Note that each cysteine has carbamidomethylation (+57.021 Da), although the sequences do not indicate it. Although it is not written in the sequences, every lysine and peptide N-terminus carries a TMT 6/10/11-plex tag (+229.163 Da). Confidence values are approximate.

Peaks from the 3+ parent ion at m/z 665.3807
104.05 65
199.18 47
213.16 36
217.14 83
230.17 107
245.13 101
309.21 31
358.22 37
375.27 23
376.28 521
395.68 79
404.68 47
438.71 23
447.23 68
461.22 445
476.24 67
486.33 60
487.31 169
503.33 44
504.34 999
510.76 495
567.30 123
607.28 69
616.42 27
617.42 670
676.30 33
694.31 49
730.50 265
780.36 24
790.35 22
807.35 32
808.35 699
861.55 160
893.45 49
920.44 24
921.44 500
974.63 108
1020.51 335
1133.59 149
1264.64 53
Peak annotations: 104.05 = immonium M, 213.16 = IV internal, 217.14 = LM-28 internal, 230.17 = whole tag, 245.13 = LM internal, 309.21 = y3(2+), 358.22 = LML internal, 376.28 = y1, 476.24 = b2, 486.33 = y2-18, 487.31 = y2-17, 504.34 = y2, 607.28 = b3, 617.42 = y3, 676.30 = b4-18, 694.31 = b4, 730.50 = y4, 780.36 = a5, 790.35 = b5-18, 808.35 = b5, 861.55 = y5, 893.45 = a6, 921.44 = b6, 974.63 = y6, 1020.51 = b7, 1133.59 = b8, 1264.64 = b9
Putative IDs:
1. MDMSNIVLMLIQK - very strong
PTMs: only the fixed ones; Chemical formula: C82[13C]8H158N18[15N]2O23S3; Share of listed intensity explained: 79%; Backbone bonds with an ion: 11 of 12; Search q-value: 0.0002; Source protein: A-kinase anchor protein 4 (AKAP4, Q5JQC9); Position in protein: 624-636; Order not shown by the fragments: M1-D2

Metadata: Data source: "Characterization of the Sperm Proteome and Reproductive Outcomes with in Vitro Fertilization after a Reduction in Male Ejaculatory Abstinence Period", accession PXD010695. The sample analysed here came from Homo sapiens. Recorded for this sample: material: sperm from semen; clinical group: normal. Protease: trypsin. The mass spectrometer used was Orbitrap Fusion, with HCD as the fragmentation method.